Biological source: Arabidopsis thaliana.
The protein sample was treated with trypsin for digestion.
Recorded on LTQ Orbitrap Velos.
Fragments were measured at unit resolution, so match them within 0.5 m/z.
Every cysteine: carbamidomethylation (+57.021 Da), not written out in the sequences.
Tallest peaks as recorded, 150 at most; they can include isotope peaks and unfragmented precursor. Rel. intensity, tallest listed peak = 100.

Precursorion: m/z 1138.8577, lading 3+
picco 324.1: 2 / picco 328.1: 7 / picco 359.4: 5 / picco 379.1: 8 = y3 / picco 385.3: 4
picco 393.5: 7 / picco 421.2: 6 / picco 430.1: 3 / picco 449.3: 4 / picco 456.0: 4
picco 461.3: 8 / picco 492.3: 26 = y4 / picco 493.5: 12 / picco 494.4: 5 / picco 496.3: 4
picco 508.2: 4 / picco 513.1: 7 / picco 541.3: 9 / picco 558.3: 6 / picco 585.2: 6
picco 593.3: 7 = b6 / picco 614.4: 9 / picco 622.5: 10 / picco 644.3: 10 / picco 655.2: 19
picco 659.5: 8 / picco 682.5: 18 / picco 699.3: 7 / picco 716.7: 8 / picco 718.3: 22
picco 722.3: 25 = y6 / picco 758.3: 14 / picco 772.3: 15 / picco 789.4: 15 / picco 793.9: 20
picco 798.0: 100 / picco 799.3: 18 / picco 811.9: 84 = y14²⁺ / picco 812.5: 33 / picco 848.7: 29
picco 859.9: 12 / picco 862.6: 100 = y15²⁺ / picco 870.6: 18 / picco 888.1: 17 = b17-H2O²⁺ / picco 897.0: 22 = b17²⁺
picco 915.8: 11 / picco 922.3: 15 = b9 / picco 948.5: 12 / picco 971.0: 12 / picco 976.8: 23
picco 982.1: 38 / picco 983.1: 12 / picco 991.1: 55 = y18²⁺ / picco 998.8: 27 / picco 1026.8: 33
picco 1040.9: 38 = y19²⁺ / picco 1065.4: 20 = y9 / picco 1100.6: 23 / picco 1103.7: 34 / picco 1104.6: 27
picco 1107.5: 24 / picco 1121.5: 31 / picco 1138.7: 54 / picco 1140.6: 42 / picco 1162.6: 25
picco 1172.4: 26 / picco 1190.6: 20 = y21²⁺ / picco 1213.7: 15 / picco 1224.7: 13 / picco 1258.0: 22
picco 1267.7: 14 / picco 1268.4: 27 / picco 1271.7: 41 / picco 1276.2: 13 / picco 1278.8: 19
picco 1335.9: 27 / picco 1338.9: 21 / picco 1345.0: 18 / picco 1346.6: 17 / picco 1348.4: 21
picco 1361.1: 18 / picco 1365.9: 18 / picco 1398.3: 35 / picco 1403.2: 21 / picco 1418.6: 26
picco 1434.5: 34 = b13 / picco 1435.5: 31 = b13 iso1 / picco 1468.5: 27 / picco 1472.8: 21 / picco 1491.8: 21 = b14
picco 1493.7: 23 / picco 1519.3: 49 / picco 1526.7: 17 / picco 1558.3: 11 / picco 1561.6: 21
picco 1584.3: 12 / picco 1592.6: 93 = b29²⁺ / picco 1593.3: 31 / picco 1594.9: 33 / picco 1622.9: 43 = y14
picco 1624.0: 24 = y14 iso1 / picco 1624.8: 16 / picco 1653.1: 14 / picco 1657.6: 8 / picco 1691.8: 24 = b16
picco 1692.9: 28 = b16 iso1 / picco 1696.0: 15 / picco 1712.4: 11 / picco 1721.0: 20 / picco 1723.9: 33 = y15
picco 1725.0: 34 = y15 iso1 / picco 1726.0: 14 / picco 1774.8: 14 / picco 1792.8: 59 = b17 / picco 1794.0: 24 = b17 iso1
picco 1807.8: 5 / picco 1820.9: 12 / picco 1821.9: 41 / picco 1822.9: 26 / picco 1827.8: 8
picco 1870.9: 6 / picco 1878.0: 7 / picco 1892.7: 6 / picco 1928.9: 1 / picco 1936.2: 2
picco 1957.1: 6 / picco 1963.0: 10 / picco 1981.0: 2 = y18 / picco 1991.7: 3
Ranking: {"ADDSGFQSNNLWVGSLTPETTES(+27.99)DLTELFGR": "20%", "ADDSGFQSNNLWVGSLTPET(+27.99)TESDLTELFGR": "10%"}
The fragments leave the site open.
Neutral mass: 3413.551 Da